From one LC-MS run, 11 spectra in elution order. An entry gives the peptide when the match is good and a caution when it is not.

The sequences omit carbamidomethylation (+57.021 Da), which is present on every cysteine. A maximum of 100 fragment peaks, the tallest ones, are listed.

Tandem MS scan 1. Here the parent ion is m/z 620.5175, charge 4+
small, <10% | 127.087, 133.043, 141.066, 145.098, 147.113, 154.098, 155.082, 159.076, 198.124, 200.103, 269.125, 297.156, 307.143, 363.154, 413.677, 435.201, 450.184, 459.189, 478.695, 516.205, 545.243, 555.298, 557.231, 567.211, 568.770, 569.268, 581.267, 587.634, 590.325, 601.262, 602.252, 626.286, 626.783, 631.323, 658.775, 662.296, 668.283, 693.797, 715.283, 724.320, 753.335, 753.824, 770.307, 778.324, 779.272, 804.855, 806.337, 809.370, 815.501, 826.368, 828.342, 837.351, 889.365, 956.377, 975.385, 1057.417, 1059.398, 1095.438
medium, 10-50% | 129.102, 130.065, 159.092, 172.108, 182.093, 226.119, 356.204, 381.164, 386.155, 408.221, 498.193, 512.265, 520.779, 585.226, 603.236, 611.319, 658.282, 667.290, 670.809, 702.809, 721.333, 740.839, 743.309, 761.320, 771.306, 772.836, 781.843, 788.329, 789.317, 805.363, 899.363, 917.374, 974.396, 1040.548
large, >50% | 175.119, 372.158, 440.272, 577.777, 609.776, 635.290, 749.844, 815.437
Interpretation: EDDRSWQGTADGGMM(+15.99)DRDHKR (prob. 0.55); EDDRSWQGTADGGM(+15.99)MDRDHKR (prob. 0.45)
These differ only in where the modification sits.
Source protein: Scaffold attachment factor B1 (SAFB, Q15424)
Organism: Homo sapiens
Assigned peaks (first sequence): 159.09 is imm(W) | 175.12 is y1 | 356.20 is y5²⁺ | 386.16 is b6-H2O²⁺ | 440.27 is y3 | 450.18 is b7-H2O²⁺ | 459.19 is b7²⁺ | 478.70 is b8-H2O²⁺ | 498.19 is b4-H2O | 516.21 is b4 | 545.24 is DRSW internal | 555.30 is y4 | 577.78 is y10-CH4SO²⁺ | 581.27 is y9²⁺ | 585.23 is b5-H2O | 601.26 is y10-NH3²⁺ | 603.24 is b5 | 609.78 is y10²⁺ | 635.29 is y11-CH4SO²⁺ | 658.28 is y11-H2O²⁺ | 658.78 is y11-NH3²⁺ | 667.29 is y11²⁺ | 670.81 is y12-CH4SO²⁺ | 693.80 is y12-H2O²⁺ | 702.81 is y12²⁺ | 721.33 is y13-CH4SO²⁺ | 749.84 is y14-CH4SO²⁺ | 753.34 is y13²⁺ | 761.32 is a6 | 771.31 is b6-H2O | 772.84 is y14-H2O²⁺ | 781.84 is y14²⁺ | 789.32 is b6 | 899.36 is b7-H2O | 917.37 is b7 | 956.38 is b8-H2O | 974.40 is b8

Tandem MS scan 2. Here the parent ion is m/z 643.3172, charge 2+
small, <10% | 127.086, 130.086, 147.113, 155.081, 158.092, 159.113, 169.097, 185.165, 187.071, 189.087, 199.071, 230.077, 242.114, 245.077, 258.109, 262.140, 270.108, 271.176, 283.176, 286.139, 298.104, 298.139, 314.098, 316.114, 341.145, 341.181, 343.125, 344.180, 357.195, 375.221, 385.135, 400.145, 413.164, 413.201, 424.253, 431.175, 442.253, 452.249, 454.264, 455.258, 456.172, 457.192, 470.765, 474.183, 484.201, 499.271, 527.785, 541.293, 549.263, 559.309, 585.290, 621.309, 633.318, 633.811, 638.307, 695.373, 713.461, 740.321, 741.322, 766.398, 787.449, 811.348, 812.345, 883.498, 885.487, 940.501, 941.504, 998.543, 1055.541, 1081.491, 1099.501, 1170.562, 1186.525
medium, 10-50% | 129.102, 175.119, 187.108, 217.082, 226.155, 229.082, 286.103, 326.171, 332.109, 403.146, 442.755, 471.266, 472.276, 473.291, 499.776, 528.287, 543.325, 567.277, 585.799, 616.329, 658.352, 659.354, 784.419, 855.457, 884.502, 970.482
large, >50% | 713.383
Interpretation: VSQ(+0.98)DAAPGSPLDK (prob. 0.99)
Source protein: Hydroxymethylglutaryl-CoA synthase, mitochondrial (HMGCS2, P54868)
Organism: Homo sapiens
Assigned peaks: 129.10 is y1-H2O | 130.09 is y1-NH3 | 147.11 is y1 | 159.11 is a2 | 169.10 is b2-H2O | 187.11 is b2 | 242.11 is PGS internal | 258.11 is DAA internal | 262.14 is y2 | 298.14 is b3-H2O | 314.10 is SQ(+0.98)D-H2O internal | 316.11 is Q(+0.98)DA internal | 326.17 is PLD internal | 332.11 is SQ(+0.98)D internal | 357.20 is y7²⁺ | 375.22 is y3 | 403.15 is SQ(+0.98)DA internal | 413.16 is b4-H2O | 413.20 is SPLD internal | 431.18 is b4 | 452.25 is PGSPL internal | 454.26 is y4-H2O | 472.28 is y4 | 484.20 is b5-H2O | 541.29 is y5-H2O | 559.31 is y5 | 567.28 is PGSPLD internal | 616.33 is y6 | 695.37 is y7-H2O | 713.38 is y7 | 784.42 is y8 | 855.46 is y9 | 970.48 is y10

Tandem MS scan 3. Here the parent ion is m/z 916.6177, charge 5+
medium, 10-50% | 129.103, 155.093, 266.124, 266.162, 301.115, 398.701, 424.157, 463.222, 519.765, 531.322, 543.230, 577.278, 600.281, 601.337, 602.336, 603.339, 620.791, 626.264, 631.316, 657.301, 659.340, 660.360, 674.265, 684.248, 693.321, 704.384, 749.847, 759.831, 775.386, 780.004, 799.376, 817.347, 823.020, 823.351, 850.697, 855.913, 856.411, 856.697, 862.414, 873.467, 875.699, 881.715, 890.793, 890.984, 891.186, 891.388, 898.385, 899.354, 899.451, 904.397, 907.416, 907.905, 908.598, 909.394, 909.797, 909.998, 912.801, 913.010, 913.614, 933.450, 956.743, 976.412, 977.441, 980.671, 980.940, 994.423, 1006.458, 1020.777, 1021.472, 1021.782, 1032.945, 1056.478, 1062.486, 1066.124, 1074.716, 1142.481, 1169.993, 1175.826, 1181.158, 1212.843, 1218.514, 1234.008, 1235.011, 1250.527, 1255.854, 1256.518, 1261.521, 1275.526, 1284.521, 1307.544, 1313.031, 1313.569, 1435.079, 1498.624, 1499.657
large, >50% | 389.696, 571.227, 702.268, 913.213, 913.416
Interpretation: HQQHKHEIDSYDDRFQSADETGQDLVNANHEASDEVREK at M+1 (prob. 0.80); HQQHKHEIDSYDDRFQSADETGQ(+0.98)DLVNANHEASDEVREK (prob. 0.05); other (prob. 0.15)
Either deamidation, or the instrument picked a heavier isotope.
Source protein: Spectrin alpha chain, erythrocytic 1 (SPTA1, P02549)
Organism: Homo sapiens
Assigned peaks (first sequence): 129.10 is y1-H2O | 266.12 is b2 | 266.16 is y4²⁺ | 389.70 is b6-H2O²⁺ | 398.70 is b6²⁺ | 463.22 is b7²⁺ | 519.77 is b8²⁺ | 531.32 is y4 | 577.28 is b9²⁺ | 600.28 is y10²⁺ | 620.79 is b10²⁺ | 657.30 is y11²⁺ | 659.34 is b5 | 660.36 is y5 | 693.32 is b11-H2O²⁺ | 749.85 is y13²⁺ | 759.83 is b12²⁺ | 775.39 is y6 | 780.00 is b19³⁺ | 799.38 is y14²⁺ | 817.35 is b13²⁺ | 823.02 is b20³⁺ | 823.35 is b20³⁺ M+1 | 855.91 is y15²⁺ | 856.41 is y15²⁺ M+1 | 856.70 is b21³⁺ | 862.41 is y7 | 875.70 is b22³⁺ | 907.42 is b7-H2O | 912.80 is parent-H2O⁵⁺ | 913.01 is parent-NH3⁵⁺ | 913.21 is parent-NH3⁵⁺ M+1 | 913.42 is y16²⁺ | 933.45 is y8 | 956.74 is b24³⁺ | 977.44 is y17²⁺ | 994.42 is b25³⁺ | 1020.78 is y27³⁺ | 1021.47 is b8-NH3 | 1032.95 is b16²⁺ | 1056.48 is y19²⁺ | 1062.49 is y9 | 1142.48 is y30³⁺ | 1169.99 is y21-NH3²⁺ | 1218.51 is y32³⁺ | 1234.01 is b20²⁺ | 1275.53 is b21-H2O²⁺

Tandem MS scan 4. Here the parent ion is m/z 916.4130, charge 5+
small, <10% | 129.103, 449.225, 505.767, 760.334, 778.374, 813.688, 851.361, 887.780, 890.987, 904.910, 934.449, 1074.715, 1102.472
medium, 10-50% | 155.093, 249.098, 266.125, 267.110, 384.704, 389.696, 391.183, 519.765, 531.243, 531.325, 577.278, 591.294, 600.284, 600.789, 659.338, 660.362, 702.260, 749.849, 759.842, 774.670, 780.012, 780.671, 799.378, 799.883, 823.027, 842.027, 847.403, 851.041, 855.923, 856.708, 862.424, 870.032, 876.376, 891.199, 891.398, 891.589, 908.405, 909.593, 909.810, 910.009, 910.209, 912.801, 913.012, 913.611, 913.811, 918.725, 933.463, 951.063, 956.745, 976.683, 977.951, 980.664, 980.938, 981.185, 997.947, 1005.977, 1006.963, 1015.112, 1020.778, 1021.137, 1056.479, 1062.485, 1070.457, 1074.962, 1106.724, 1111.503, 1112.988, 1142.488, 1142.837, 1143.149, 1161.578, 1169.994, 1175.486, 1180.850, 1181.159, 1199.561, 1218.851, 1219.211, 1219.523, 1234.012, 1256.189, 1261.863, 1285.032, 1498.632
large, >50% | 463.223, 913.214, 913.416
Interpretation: HQQHKHEIDSYDDRFQSADETGQDLVNANHEASDEVREK (prob. 0.99)
Source protein: Spectrin alpha chain, erythrocytic 1 (SPTA1, P02549)
Organism: Homo sapiens
Assigned peaks: 129.10 is y1-H2O | 249.10 is b2-NH3 | 266.13 is b2 | 267.11 is HE internal | 389.70 is b6-H2O²⁺ | 463.22 is b7²⁺ | 519.77 is b8²⁺ | 531.24 is b4 | 531.33 is y4 | 577.28 is b9²⁺ | 600.28 is y10²⁺ | 600.79 is y10²⁺ M+1 | 659.34 is b5 | 660.36 is y5 | 749.85 is y13²⁺ | 759.84 is b12²⁺ | 780.01 is b19³⁺ | 799.38 is y14²⁺ | 799.88 is y14²⁺ M+1 | 823.03 is b20³⁺ | 847.40 is y15-NH3²⁺ | 855.92 is y15²⁺ | 856.71 is b21³⁺ | 862.42 is y7 | 908.41 is b7-NH3 | 913.01 is parent-NH3⁵⁺ | 913.21 is parent-NH3⁵⁺ M+1 | 913.42 is parent-NH3⁵⁺ M+2 | 913.61 is parent-NH3⁵⁺ M+3 | 933.46 is y8 | 956.75 is b24³⁺ | 1005.98 is y18²⁺ | 1180.85 is y31³⁺ | 1199.56 is y10

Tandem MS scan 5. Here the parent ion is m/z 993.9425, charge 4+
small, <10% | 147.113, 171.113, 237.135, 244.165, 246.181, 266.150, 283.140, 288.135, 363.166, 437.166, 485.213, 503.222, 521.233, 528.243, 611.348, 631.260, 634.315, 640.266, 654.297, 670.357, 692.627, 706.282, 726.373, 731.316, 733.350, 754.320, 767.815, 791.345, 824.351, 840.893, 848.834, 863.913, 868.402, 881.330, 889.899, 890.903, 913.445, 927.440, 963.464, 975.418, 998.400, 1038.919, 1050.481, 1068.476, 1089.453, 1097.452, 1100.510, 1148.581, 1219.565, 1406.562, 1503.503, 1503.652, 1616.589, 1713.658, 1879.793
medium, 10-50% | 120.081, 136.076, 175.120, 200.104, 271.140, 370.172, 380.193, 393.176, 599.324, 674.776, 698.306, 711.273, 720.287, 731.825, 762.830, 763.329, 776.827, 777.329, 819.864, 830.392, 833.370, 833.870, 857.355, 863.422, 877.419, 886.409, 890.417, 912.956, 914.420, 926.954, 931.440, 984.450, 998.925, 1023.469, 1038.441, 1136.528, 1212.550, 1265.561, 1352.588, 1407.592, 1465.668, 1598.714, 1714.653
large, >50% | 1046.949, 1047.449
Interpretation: SGYEFADDRHTCILITPPANPCEDGSHTCAPAGQAR at M+1 (prob. 0.60); SGYEFADDRHTCILITPPAN(+0.98)PCEDGSHTCAPAGQAR (prob. 0.30)
Either deamidation, or the instrument picked a heavier isotope.
Source protein: Nidogen-2 (NID2, Q14112)
Organism: Homo sapiens
Assigned peaks (first sequence): 120.08 is imm(F) | 136.08 is imm(Y) | 175.12 is y1 | 266.15 is PPA internal | 283.14 is PAN internal | 380.19 is PPAN internal | 437.17 is b4 | 599.32 is y6 | 631.26 is b11-H2O²⁺ | 640.27 is b11²⁺ | 670.36 is y7 | 698.31 is y20³⁺ | 711.27 is b12-H2O²⁺ | 720.29 is b12²⁺ | 767.82 is b13-H2O²⁺ | 776.83 is b13²⁺ | 777.33 is b13²⁺ M+1 | 830.39 is y8 | 833.37 is b14²⁺ | 833.87 is b14²⁺ M+1 | 848.83 is y16-NH3²⁺ | 857.36 is y16²⁺ | 889.90 is b15²⁺ | 914.42 is y9-NH3 | 931.44 is y9 | 1038.44 is y20-NH3²⁺ | 1046.95 is y20²⁺ | 1047.45 is y20²⁺ M+1 | 1050.48 is y10-H2O | 1212.55 is y12

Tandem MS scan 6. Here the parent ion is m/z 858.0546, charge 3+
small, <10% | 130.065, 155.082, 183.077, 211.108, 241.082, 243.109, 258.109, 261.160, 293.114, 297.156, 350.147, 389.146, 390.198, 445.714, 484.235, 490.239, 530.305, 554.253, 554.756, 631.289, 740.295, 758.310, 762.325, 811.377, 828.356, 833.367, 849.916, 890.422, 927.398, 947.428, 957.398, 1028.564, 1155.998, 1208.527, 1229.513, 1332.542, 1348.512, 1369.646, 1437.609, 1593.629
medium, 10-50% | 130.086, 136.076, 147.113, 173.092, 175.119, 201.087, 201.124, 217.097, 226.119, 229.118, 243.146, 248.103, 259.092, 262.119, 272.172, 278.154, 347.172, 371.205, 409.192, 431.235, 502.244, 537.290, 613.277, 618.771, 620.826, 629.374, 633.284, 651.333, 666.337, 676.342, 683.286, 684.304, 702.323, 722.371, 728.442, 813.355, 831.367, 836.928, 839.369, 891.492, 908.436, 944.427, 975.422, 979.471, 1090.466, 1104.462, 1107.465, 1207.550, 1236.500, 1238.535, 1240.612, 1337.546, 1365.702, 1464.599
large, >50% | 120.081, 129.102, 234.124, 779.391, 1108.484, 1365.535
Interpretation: NFFTRYDYEEVEAEGANKMMK (prob. 0.99)
Source protein: Phosphoglucomutase-1 (PGM1, P36871)
Organism: Homo sapiens
Assigned peaks: 120.08 is imm(F) | 129.10 is y1-H2O | 130.09 is y1-NH3 | 136.08 is imm(Y) | 147.11 is y1 | 234.12 is a2 | 243.11 is GAN internal | 258.11 is AEG internal | 262.12 is b2 | 278.15 is y2 | 371.21 is GANK internal | 390.20 is y7²⁺ | 409.19 is b3 | 445.71 is y8-H2O²⁺ | 490.24 is y9²⁺ | 537.29 is y4 | 554.25 is b8²⁺ | 554.76 is y10²⁺ | 618.77 is b9²⁺ | 651.33 is y5 | 666.34 is b5 | 683.29 is b10²⁺ | 722.37 is y6 | 779.39 is y7 | 890.42 is y8-H2O | 908.44 is y8 | 927.40 is b7-NH3 | 944.43 is b7 | 979.47 is y9 | 1090.47 is b8-NH3

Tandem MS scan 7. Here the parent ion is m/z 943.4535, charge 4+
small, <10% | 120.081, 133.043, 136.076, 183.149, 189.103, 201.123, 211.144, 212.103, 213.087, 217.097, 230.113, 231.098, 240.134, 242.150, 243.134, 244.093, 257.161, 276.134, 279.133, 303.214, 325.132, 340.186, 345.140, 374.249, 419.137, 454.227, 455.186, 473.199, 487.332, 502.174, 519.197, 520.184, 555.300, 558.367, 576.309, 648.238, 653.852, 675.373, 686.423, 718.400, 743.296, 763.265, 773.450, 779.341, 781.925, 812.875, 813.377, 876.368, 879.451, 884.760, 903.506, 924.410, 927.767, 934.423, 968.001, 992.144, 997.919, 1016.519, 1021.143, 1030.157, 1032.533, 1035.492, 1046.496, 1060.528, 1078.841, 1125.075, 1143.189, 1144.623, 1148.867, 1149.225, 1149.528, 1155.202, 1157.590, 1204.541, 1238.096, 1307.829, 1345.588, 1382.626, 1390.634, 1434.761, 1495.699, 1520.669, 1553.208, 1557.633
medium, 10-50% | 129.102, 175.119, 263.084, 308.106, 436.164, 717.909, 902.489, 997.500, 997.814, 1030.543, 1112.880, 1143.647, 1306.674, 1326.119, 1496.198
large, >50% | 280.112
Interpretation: CFQTENPLECQDKGEEELQKYIQESQALAKR at M+1 (prob. 0.70); CFQTENPLECQDKGEEELQ(+0.98)KYIQESQALAKR (prob. 0.20)
Source protein: Alpha-fetoprotein (AFP, P02771)
Organism: Homo sapiens
Assigned peaks (first sequence): 120.08 is imm(F) | 133.04 is a1 | 136.08 is imm(Y) | 175.12 is y1 | 280.11 is a2 | 303.21 is y2 | 308.11 is b2 | 340.19 is PLE internal | 345.14 is TEN internal | 374.25 is y3 | 419.14 is b3-NH3 | 436.16 is b3 | 454.23 is ENPL internal | 473.20 is QTEN internal | 487.33 is y4 | 519.20 is b4-H2O | 520.18 is b4-NH3 | 558.37 is y5 | 648.24 is b5-H2O | 653.85 is y11²⁺ | 686.42 is y6 | 717.91 is y12²⁺ | 743.30 is PLECQD internal | 763.27 is b6-NH3 | 773.45 is y7 | 781.93 is y13²⁺ | 876.37 is b21³⁺ | 902.49 is y8 | 997.50 is y25³⁺ | 1030.54 is y9 | 1035.49 is y26³⁺ | 1060.53 is y18²⁺ | 1143.65 is y10

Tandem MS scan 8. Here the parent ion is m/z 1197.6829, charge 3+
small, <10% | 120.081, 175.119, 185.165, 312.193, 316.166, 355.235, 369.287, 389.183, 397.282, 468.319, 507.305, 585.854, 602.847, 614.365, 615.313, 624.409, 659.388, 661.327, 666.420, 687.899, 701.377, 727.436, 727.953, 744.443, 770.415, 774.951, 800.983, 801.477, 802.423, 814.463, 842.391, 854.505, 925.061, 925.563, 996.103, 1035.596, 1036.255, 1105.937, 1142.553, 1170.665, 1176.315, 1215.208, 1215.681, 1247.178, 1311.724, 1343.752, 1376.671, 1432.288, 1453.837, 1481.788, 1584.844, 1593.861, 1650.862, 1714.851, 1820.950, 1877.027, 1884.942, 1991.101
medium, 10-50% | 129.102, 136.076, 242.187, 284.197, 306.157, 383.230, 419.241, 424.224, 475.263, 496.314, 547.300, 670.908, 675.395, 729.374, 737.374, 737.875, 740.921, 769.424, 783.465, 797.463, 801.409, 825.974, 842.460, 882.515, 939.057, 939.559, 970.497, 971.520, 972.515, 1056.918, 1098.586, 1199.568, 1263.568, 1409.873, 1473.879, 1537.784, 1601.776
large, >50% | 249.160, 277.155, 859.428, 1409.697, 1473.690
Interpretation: YIFPAHLQKPTLAIIGLIKPLGSM(+15.99)IPTGETQAR (prob. 0.98)
Source protein: Flavin-containing monooxygenase 1 (FMO1, Q01740)
Organism: Homo sapiens
Assigned peaks: 120.08 is imm(F) | 136.08 is imm(Y) | 175.12 is y1 | 249.16 is a2 | 277.16 is b2 | 284.20 is IIG internal | 306.16 is PAH internal | 312.19 is PTL internal | 316.17 is FPA internal | 355.24 is AIIG internal | 383.23 is PTLA internal | 397.28 is IIGL internal | 419.24 is PAHL internal | 424.22 is b3 | 475.26 is y4 | 496.31 is PTLAI internal | 507.31 is HLQK internal | 547.30 is PAHLQ internal | 661.33 is y6 | 675.40 is PAHLQK internal | 701.38 is a6 | 729.37 is b6 | 737.37 is y14²⁺ | 737.88 is y14²⁺ M+1 | 740.92 is b13²⁺ | 797.46 is b14²⁺ | 814.46 is a7 | 842.46 is b7 | 859.43 is y8 | 882.52 is b16²⁺ | 939.06 is b17²⁺ | 939.56 is b17²⁺ M+1 | 972.52 is y9

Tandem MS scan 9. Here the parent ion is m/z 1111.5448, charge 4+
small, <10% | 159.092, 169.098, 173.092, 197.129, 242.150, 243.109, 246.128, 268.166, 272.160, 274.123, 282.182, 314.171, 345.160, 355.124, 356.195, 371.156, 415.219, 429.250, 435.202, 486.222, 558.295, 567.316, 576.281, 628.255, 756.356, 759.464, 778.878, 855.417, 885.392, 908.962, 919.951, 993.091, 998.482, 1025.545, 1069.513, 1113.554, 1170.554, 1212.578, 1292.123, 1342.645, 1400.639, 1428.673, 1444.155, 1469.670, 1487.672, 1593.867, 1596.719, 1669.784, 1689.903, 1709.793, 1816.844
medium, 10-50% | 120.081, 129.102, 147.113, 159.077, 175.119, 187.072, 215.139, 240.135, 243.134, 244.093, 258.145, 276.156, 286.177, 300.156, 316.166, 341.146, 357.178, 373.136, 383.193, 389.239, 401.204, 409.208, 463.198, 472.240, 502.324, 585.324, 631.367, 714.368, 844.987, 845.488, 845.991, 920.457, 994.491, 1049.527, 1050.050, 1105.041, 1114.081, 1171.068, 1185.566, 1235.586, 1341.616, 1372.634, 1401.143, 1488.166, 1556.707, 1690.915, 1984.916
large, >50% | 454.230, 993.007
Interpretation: DALTAIEKPTGDEQSSGCLENQLPAFLEELCHEKEILEK at M+1 (prob. 0.85); other (prob. 0.15)
Source protein: Alpha-fetoprotein (AFP, P02771)
Organism: Homo sapiens
Assigned peaks: 120.08 is imm(F) | 129.10 is y1-H2O | 147.11 is y1 | 159.08 is a2 | 169.10 is PA internal | 173.09 is TA internal | 187.07 is b2 | 197.13 is LT-H2O internal | 215.14 is LT internal | 242.15 is QL internal | 243.11 is NQ internal | 243.13 is IE internal | 244.09 is EN internal | 246.13 is CL-CO internal | 258.15 is y2-H2O | 268.17 is ALT-H2O internal | 272.16 is a3 | 274.12 is CL internal | 276.16 is y2 | 282.18 is LPA internal | 286.18 is ALT internal | 300.16 is b3 | 314.17 is AIE internal | 316.17 is PAF internal | 355.12 is DEQ-H2O internal | 356.20 is NQL internal | 357.18 is LEN internal | 371.16 is PTGD internal | 373.14 is DEQ internal | 383.19 is b4-H2O | 389.24 is y3 | 401.20 is b4 | 415.22 is TAIE internal | 429.25 is LPAF internal | 454.23 is b5-H2O | 472.24 is b5 | 502.32 is y4 | 558.30 is PAFLE internal | 567.32 is b6-H2O | 585.32 is b6 | 628.26 is PTGDEQ internal | 631.37 is y5 | 714.37 is b7 | 759.46 is y6 | 778.88 is b15²⁺ | 908.96 is y14²⁺ | 993.01 is y16²⁺

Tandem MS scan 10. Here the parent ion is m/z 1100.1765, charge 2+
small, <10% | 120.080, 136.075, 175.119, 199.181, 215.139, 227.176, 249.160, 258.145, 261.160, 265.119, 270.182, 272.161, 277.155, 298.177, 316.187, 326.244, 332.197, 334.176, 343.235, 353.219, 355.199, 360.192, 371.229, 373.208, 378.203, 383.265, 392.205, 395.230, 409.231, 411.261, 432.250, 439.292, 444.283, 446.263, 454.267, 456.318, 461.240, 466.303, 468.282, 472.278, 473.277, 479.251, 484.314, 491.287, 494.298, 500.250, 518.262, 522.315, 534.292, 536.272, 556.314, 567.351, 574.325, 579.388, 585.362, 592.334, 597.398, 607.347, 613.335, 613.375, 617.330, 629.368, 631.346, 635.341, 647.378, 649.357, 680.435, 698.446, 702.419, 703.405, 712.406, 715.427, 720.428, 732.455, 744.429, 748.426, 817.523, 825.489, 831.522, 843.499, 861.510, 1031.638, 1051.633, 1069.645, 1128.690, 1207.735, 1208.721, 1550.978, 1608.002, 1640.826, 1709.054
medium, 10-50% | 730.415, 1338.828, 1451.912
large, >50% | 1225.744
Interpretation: IYTLTGVLIPPSIVPILPHR (prob. 0.90)
Source protein: Stabilin-2 (STAB2, Q8WWQ8)
Organism: Homo sapiens
Assigned peaks: 136.08 is imm(Y) | 175.12 is y1 | 199.18 is LI-CO internal | 215.14 is TL internal | 227.18 is LI internal | 249.16 is a2 | 258.15 is TGV internal | 265.12 is YT internal | 270.18 is GVL internal | 272.16 is LTG internal | 277.16 is b2 | 298.18 is PSI internal | 316.19 is TLT internal | 326.24 is VLI internal | 360.19 is b3-H2O | 371.23 is LTGV internal | 373.21 is TLTG internal | 378.20 is b3 | 383.27 is GVLI internal | 392.21 is y3-NH3 | 395.23 is IPPS internal | 409.23 is y3 | 473.28 is b4-H2O | 479.25 is YTLT internal | 491.29 is b4 | 494.30 is PPSIV internal | 522.32 is y4 | 574.33 is b5-H2O | 592.33 is b5 | 613.38 is y11²⁺ | 631.35 is b6-H2O | 649.36 is b6 | 715.43 is y6-NH3 | 720.43 is a7 | 730.42 is b7-H2O | 732.46 is y6 | 748.43 is b7 | 831.52 is y7 | 843.50 is b8-H2O | 861.51 is b8 | 1031.64 is y9 | 1128.69 is y10 | 1207.74 is y11-H2O | 1208.72 is y11-NH3 | 1225.74 is y11 | 1338.83 is y12 | 1451.91 is y13 | 1550.98 is y14 | 1608.00 is y15 | 1709.05 is y16

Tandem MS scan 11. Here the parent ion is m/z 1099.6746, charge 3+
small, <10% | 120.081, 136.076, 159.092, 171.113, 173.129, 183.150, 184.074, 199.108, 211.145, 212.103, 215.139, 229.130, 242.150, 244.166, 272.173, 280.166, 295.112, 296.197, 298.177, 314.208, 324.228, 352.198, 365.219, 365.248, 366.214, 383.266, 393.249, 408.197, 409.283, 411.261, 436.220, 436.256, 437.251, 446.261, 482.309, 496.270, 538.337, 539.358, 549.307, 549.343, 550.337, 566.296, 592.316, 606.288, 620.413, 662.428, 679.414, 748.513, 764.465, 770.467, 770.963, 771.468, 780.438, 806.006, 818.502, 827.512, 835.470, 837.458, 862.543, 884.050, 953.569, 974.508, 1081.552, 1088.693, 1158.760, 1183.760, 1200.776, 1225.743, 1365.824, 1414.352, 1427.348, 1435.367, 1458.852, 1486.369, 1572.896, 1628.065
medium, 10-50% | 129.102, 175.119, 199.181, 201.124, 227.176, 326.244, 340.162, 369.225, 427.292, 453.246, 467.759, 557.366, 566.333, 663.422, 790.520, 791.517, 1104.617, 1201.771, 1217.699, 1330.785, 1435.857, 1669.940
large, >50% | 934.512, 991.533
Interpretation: LLVTPPK(+43.01)ALLKPLSIPNQLLLGPGPSNLPPR (prob. 0.75); LLVTPPKALLK(+43.01)PLSIPNQLLLGPGPSNLPPR (prob. 0.15)
These differ only in where the modification sits.
Source protein: Alanine--glyoxylate aminotransferase (AGXT, P21549)
Organism: Homo sapiens
Assigned peaks (first sequence): 171.11 is LG internal | 173.13 is VT-CO internal | 175.12 is y1 | 183.15 is PL-CO internal | 199.11 is TP internal | 199.18 is a2 | 201.12 is VT internal | 211.15 is PL internal | 212.10 is PN internal | 227.18 is b2 | 242.15 is QL internal | 272.17 is y2 | 280.17 is VTP-H2O internal | 296.20 is LVT-H2O internal | 298.18 is VTP internal | 314.21 is LVT internal | 326.24 is b3 | 340.16 is PNQ internal | 352.20 is y3-NH3 | 366.21 is PPK(+43.01) internal | 369.23 is y3 | 409.28 is b4-H2O | 411.26 is LVTP internal | 427.29 is b4 | 437.25 is PPK(+43.01)A internal | 453.25 is IPNQ internal | 467.76 is y9²⁺ | 482.31 is y4 | 496.27 is y10²⁺ | 550.34 is PPK(+43.01)AL internal | 566.30 is PGPSNL internal | 566.33 is PNQLL internal | 663.42 is PPK(+43.01)ALL internal | 679.41 is PNQLLL internal | 780.44 is y7 | 835.47 is y16²⁺ | 837.46 is y8 | 934.51 is y9 | 974.51 is y10-NH3 | 991.53 is y10 | 1104.62 is y11 | 1200.78 is b11-NH3 | 1217.70 is y12 | 1330.79 is y13 | 1427.35 is y27-NH3²⁺ | 1435.86 is y27²⁺ | 1458.85 is y14 | 1486.37 is y28²⁺ | 1572.90 is y15 | 1628.07 is b15 | 1669.94 is y16

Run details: Taxon: Homo sapiens. Sample details: clinical group: histologically normal; time: fetal; material: liver; extract: basic reversed-phase peptide fractionation; method: basic reversed-phase fractionation, LTQ Orbitrap Elite; fraction: 05. Peptides were generated by digestion with trypsin. Fragmented using HCD.